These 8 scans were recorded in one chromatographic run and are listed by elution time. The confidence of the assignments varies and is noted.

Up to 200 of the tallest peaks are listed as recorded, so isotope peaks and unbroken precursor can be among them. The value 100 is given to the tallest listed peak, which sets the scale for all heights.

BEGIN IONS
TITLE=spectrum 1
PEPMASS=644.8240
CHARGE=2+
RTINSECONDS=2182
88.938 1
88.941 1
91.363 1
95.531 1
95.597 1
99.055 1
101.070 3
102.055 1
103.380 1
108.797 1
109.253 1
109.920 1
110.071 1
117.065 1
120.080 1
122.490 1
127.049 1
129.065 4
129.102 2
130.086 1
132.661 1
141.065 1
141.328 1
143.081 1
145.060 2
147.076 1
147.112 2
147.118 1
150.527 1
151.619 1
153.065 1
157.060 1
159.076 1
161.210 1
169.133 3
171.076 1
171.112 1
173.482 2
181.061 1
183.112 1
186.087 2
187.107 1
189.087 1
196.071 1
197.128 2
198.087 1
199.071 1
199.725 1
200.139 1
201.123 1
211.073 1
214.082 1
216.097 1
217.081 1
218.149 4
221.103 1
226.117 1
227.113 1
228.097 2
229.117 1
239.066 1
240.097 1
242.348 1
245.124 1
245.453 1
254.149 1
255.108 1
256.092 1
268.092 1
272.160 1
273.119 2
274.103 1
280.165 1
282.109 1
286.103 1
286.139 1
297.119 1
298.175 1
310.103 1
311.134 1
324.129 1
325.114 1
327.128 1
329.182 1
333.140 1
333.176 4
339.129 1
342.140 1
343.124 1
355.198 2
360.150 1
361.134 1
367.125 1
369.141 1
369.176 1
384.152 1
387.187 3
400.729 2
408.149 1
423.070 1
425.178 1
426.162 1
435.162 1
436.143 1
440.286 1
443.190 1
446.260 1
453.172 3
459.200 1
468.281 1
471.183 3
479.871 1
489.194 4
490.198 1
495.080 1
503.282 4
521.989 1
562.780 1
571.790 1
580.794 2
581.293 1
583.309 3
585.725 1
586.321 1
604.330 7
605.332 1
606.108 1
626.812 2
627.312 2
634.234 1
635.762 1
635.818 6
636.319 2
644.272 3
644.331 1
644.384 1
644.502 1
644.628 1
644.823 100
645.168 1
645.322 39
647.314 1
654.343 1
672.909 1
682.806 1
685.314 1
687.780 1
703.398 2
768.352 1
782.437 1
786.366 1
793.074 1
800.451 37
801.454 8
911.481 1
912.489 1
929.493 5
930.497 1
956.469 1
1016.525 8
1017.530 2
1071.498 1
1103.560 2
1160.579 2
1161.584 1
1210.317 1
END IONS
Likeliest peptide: none found

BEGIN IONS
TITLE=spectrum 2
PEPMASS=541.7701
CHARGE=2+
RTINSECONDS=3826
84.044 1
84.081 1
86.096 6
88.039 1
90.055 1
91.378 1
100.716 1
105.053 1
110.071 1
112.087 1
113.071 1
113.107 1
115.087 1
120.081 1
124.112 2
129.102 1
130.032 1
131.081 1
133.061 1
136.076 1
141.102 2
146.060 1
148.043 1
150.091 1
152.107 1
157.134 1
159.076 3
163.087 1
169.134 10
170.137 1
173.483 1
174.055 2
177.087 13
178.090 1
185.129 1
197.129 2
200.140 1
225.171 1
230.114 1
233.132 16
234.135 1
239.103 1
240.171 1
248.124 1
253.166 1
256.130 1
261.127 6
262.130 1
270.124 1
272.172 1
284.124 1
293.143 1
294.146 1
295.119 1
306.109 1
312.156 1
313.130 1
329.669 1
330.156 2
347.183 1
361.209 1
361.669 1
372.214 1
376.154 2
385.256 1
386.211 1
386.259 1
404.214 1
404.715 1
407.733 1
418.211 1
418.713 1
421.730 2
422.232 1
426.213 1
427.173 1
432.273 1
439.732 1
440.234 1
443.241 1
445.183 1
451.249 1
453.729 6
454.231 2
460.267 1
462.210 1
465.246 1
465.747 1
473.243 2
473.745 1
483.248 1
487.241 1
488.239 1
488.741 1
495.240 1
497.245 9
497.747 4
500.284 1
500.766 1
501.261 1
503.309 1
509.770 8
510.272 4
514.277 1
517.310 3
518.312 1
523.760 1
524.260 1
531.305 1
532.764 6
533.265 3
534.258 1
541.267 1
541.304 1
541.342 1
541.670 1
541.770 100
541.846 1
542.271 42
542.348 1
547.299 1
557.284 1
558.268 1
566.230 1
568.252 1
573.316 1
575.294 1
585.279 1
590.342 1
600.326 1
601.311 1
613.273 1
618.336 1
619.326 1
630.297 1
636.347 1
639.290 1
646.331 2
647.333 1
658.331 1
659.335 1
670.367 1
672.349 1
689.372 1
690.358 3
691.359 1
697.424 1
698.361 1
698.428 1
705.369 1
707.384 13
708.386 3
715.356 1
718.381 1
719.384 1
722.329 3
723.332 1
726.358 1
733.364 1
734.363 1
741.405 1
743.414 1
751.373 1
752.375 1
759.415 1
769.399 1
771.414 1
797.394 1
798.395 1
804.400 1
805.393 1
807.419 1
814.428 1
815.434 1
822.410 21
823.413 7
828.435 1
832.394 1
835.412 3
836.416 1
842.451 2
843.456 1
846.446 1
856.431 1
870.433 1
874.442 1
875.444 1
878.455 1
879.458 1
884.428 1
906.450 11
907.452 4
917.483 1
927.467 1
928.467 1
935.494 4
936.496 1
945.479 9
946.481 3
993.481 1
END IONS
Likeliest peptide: none found

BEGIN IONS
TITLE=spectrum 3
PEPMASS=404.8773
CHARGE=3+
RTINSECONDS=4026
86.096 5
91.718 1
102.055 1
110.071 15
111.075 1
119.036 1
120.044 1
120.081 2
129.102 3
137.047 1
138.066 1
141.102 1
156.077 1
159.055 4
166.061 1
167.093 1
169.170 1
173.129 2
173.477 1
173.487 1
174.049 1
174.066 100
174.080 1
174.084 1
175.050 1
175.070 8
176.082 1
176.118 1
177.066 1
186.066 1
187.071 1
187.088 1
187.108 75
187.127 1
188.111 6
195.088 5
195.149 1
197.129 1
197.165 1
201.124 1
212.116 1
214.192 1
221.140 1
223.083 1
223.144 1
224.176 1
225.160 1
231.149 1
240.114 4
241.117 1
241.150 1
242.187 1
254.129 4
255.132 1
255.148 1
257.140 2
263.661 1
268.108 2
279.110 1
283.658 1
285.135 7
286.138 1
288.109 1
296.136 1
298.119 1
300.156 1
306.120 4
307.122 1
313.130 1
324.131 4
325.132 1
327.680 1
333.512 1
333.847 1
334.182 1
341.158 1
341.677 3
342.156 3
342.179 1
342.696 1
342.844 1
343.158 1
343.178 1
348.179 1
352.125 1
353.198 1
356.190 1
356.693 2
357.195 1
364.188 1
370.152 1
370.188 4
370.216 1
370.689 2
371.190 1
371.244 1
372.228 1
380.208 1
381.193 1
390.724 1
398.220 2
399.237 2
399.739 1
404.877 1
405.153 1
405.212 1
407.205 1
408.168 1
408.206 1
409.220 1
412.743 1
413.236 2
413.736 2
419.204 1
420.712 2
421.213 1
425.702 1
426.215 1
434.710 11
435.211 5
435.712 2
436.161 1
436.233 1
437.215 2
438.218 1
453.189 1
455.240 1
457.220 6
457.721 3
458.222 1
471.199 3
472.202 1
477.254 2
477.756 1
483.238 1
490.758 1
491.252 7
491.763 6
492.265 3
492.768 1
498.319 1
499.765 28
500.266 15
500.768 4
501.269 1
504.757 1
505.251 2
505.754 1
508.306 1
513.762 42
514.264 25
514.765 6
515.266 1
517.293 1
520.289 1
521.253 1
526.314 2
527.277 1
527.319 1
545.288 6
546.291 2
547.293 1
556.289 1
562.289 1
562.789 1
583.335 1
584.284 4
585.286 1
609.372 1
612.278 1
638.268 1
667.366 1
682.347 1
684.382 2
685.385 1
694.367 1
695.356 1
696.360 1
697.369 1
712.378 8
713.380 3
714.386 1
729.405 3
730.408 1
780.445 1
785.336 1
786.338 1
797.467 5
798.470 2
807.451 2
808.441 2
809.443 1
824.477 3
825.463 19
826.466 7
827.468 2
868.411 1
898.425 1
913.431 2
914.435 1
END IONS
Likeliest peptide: unidentified

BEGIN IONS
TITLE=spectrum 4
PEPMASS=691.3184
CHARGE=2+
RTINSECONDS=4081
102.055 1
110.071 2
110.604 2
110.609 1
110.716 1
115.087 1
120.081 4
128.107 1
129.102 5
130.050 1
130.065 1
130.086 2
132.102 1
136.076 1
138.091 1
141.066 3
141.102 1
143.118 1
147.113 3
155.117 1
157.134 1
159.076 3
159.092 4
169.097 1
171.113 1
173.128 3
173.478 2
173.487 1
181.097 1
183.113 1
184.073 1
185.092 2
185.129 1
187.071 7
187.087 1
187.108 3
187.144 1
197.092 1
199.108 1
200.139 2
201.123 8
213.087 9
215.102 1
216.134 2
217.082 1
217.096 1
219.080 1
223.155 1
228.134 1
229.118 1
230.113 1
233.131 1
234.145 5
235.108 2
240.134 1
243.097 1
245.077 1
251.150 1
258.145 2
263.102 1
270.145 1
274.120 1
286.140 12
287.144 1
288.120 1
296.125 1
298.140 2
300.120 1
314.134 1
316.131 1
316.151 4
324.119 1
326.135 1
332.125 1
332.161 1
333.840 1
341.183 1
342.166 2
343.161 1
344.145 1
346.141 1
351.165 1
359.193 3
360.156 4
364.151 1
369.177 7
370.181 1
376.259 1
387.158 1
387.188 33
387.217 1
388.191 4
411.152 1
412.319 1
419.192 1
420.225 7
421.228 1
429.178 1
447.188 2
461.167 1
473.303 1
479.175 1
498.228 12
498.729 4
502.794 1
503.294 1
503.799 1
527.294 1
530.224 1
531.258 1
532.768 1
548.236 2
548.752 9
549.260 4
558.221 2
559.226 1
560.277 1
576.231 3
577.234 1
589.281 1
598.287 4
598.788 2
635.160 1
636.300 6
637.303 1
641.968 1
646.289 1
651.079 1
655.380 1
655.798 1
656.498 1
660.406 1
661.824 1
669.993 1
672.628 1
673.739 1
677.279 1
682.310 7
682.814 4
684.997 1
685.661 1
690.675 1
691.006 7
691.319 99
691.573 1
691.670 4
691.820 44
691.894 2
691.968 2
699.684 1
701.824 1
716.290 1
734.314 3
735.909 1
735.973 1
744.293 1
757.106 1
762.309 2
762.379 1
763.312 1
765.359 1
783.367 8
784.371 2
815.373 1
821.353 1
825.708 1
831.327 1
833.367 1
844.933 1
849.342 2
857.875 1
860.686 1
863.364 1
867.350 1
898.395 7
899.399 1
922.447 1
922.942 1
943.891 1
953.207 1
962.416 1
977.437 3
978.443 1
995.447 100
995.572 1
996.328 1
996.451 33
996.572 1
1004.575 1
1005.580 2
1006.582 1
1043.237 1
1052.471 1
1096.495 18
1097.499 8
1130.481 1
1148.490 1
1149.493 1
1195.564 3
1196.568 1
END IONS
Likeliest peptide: no peptide assigned

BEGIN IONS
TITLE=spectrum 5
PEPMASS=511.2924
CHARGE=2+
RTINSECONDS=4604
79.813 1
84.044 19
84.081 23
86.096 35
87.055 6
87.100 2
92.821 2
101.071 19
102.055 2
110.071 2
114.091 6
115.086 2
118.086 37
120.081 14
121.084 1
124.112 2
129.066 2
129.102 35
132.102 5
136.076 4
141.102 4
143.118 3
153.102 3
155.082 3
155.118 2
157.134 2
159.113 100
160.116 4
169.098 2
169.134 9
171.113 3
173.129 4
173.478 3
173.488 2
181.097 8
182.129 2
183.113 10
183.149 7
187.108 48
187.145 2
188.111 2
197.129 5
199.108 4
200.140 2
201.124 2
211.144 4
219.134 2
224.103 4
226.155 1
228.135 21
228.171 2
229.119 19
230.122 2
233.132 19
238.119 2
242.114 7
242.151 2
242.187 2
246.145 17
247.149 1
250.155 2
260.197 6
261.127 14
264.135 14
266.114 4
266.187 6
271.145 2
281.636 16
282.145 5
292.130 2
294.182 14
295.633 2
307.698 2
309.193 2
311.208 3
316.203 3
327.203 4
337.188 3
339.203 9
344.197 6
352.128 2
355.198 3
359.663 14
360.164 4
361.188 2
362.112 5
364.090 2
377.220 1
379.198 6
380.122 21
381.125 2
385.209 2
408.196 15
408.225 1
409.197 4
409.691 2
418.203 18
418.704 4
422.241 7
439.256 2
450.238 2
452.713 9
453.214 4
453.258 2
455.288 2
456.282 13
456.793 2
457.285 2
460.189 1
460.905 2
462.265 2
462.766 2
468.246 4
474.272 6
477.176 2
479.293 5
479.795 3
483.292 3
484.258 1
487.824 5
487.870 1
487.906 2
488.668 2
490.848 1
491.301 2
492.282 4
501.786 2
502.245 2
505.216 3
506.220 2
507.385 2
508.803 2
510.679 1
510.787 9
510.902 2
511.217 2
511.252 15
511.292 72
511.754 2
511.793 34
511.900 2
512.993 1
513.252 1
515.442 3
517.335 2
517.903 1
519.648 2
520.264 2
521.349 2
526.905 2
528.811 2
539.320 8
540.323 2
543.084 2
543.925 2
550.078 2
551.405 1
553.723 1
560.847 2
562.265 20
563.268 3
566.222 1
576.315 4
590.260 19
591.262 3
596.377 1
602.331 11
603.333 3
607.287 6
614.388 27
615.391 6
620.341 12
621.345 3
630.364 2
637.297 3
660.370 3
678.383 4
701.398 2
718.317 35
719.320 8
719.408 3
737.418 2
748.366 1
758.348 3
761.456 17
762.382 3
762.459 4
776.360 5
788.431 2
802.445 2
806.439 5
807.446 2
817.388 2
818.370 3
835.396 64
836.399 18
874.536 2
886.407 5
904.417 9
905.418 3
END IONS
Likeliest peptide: unknown

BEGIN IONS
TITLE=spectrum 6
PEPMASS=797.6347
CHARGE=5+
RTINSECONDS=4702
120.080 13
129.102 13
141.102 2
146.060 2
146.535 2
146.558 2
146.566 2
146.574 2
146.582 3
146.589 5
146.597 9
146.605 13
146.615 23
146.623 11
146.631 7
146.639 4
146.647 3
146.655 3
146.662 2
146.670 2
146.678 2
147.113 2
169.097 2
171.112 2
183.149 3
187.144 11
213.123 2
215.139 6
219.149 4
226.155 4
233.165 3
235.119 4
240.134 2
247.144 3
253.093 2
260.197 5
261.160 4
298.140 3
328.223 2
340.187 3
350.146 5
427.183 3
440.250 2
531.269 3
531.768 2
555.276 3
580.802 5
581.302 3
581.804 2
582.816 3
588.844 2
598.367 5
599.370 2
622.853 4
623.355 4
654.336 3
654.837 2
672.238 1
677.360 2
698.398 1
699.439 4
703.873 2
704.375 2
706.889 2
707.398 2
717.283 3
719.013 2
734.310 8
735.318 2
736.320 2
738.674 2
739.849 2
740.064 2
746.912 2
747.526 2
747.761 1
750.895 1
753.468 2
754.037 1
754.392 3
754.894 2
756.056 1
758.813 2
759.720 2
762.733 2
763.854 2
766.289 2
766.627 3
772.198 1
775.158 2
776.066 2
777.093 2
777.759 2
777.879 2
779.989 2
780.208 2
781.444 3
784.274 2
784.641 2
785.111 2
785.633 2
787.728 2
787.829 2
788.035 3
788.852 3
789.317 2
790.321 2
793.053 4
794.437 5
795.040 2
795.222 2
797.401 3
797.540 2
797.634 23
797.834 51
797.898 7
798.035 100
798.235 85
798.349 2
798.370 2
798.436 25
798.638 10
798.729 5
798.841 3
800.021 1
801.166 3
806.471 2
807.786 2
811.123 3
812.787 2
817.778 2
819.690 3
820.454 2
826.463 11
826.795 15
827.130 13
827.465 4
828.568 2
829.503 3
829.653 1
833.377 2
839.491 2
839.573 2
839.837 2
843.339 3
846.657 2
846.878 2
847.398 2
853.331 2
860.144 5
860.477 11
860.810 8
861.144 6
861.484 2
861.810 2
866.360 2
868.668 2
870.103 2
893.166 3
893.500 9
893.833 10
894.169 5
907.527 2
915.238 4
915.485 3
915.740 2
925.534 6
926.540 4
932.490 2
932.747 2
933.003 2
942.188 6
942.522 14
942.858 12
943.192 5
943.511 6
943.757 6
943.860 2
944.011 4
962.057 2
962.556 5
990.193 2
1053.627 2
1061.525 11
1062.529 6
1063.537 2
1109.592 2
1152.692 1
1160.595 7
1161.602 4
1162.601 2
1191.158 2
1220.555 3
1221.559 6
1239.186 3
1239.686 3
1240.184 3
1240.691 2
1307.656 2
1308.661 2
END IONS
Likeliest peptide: unassigned

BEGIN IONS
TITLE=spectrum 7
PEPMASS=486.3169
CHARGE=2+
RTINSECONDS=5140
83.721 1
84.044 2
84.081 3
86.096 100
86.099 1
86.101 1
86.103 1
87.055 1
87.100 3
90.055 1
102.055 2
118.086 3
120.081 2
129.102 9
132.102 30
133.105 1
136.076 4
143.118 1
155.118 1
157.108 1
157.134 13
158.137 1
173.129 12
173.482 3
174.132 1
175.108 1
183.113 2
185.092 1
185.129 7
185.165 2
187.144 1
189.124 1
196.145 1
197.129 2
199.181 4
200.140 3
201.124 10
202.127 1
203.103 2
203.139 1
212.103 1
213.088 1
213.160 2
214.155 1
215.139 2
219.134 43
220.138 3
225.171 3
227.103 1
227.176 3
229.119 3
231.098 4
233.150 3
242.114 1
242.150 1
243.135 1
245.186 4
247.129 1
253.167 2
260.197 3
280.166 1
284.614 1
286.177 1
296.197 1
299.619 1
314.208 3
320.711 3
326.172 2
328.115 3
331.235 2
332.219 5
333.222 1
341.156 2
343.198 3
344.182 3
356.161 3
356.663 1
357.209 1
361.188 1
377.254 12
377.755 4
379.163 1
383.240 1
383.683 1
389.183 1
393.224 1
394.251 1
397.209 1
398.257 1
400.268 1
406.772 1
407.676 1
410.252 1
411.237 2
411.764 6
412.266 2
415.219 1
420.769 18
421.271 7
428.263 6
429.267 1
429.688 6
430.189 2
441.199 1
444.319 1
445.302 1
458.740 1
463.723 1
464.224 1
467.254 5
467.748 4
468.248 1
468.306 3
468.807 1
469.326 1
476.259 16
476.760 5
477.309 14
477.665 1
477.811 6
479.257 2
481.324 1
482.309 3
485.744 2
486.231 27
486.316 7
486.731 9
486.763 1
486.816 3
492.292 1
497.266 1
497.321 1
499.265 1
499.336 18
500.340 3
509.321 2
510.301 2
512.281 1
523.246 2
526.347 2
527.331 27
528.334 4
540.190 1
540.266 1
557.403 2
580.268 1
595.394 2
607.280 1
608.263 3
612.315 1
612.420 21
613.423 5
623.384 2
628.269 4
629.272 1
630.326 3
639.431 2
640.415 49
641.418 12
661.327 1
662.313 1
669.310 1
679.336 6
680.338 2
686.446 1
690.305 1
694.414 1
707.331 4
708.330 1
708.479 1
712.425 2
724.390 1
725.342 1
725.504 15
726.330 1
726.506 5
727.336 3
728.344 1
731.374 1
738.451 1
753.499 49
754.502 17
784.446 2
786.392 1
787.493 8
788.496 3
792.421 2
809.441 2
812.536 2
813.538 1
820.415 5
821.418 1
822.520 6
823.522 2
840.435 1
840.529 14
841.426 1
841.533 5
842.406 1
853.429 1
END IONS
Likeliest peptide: RLASVILSL
Match probability: 0.90
Not ruled out: nothing close
Matched peaks:
86.10 imm L/I
132.10 y1
133.11 y1 iso1
185.17 int VI-CO
199.18 int IL-CO
201.12 y2-H2O
202.13 y2-H2O iso1
213.16 int VI
219.13 y2
220.14 y2 iso1
227.18 int IL
253.17 b2-NH3
314.21 y3-H2O
320.71 b6²⁺
332.22 y3
333.22 y3 iso1
377.25 b7²⁺
377.76 b7²⁺ iso1
400.27 a4
410.25 b4-H2O
411.24 b4-NH3
411.76 b8-H2O²⁺
412.27 b8-H2O²⁺ iso1
420.77 b8²⁺
421.27 b8²⁺ iso1
428.26 b4
429.27 b4 iso1
445.30 y4
477.31 precursor-H2O²⁺
477.81 precursor-H2O²⁺ iso1
486.32 precursor²⁺
486.82 precursor²⁺ iso1
499.34 a5
500.34 a5 iso1
509.32 b5-H2O
510.30 b5-NH3
527.33 b5
528.33 b5 iso1
612.42 a6
613.42 a6 iso1
623.38 b6-NH3
640.42 b6
641.42 b6 iso1
725.50 a7
726.51 a7 iso1
753.50 b7
754.50 b7 iso1
812.54 a8
813.54 a8 iso1
822.52 b8-H2O
823.52 b8-H2O iso1
840.53 b8
841.53 b8 iso1
Likely interfering peptide: ALTELLAKI, charge 2, m/z 486.31; its peaks: b2 185.13, y2 260.20, b3 286.18, y3 331.24, b4 415.22, y4 444.32, y5 557.40, y6 686.45, b7 712.43, y7 787.49

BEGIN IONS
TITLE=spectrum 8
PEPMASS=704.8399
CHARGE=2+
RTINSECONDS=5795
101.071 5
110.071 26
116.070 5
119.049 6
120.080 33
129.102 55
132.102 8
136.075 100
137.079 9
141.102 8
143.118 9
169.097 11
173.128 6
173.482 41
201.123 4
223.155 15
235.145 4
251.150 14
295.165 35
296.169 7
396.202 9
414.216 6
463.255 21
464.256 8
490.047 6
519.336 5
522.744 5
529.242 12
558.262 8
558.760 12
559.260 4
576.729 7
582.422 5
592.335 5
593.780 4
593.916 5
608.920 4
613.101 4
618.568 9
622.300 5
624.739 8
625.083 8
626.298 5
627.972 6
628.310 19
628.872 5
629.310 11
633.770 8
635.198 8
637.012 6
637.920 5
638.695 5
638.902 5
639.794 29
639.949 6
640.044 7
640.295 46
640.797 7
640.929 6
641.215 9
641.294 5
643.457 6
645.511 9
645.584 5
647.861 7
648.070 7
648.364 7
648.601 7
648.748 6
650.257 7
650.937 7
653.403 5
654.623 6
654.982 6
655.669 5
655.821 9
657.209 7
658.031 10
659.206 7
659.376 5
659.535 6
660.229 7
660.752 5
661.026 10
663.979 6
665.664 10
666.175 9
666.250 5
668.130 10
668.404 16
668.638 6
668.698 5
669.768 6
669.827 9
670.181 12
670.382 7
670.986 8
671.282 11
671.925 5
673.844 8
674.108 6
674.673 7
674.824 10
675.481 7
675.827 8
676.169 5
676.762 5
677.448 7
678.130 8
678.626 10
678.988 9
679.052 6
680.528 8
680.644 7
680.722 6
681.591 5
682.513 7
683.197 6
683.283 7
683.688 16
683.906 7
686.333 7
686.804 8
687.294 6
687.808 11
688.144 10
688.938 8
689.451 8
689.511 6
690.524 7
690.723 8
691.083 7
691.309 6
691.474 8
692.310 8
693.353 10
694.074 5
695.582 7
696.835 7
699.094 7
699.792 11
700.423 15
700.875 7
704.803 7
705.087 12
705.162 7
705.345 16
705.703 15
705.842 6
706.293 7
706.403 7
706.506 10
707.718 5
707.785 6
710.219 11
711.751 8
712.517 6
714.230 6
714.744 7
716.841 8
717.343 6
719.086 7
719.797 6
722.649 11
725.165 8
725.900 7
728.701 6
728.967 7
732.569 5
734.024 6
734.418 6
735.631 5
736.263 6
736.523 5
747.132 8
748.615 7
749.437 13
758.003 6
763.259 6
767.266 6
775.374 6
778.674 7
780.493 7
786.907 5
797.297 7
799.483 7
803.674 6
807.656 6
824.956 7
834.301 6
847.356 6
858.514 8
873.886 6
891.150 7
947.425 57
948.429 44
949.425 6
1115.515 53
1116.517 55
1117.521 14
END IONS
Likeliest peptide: unknown
Several fragments fit a peptide of similar m/z: HLYDVFGDPAYL, charge 2, m/z 705.34; its peaks: y1 132.10, b2 251.15, y2 295.17, b3 414.22, y4 463.26, b4 529.24, b5 628.31, b6 775.37, b8 947.43, b10 1115.52

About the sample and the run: Species sampled: Homo sapiens. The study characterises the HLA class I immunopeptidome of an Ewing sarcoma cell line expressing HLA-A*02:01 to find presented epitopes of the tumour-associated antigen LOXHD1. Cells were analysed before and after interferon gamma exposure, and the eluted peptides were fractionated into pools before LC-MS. HLA-I complexes from SK-N-MC/HLA-A*02:01 cells were immunoprecipitated (bb7.2 then w6/32) and acid-eluted. Peptides were fractionated on monolithic C18 RP-HPLC into pools, then analysed label-free on an Orbitrap Fusion. Experimental condition: run type: fraction series; strain: SK-N-MC expressing HLA-A*02:01; material: cells; health: Ewing sarcoma; treatment: interferon gamma; dose: 100 IU/mL; time: 24 h; extract: HLA class I peptides (bb7.2 immunoprecipitation); fraction: 4. The peptides went into the measurement without being digested by a protease. Measured on Orbitrap Fusion (HCD).